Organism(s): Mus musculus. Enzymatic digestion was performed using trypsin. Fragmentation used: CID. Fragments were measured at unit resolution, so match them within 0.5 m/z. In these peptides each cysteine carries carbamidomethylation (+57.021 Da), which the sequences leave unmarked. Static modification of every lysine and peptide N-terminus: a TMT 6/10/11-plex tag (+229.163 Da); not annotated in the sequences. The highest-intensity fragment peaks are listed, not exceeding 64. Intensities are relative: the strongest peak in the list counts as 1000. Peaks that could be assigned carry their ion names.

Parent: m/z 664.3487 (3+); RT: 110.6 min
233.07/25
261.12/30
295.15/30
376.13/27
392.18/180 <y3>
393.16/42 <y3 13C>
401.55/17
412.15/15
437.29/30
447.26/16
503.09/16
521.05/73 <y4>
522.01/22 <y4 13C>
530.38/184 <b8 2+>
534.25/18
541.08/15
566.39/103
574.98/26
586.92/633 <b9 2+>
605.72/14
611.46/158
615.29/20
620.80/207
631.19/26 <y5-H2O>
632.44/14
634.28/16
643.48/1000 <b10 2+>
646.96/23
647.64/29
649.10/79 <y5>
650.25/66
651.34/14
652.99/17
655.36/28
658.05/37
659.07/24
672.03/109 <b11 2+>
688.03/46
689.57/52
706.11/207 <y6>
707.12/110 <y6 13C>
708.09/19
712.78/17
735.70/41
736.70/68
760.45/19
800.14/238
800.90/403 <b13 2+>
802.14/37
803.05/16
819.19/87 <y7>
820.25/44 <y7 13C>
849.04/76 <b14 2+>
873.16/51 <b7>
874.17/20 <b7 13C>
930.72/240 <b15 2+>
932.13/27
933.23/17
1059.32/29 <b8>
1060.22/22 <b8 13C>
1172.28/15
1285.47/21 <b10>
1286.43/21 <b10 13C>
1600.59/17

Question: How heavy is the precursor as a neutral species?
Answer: The calculation (m/z − 1.00728) × 3 returns 1990.024 Da.

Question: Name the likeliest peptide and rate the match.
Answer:
#1 DASVAEAWLLGQEPYL (99%)

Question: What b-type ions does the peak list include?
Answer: b7, b8, b9, b10, b11, b13, b14 and b15.